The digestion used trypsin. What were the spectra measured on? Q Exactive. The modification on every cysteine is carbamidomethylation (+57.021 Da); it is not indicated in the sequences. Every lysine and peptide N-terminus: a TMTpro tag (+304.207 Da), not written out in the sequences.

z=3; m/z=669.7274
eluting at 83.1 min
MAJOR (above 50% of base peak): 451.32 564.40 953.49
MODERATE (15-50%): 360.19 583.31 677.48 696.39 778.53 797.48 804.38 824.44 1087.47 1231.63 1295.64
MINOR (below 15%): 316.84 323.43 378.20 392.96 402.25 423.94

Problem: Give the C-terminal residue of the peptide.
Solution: Lysine, K.

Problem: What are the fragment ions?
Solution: y1 +K (451.32), y2 +L (564.40), y3 +L (677.48), y4 +T (778.53), b2 +DY (583.31), b3 +I (696.39), b4 +Q (824.44), b5 +E (953.49), internal YLT-H2O (360.19), internal YLT (378.20)

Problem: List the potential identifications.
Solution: DYIQEYLTLLK
Confidence in the match: 99%
Close rivals: none in contention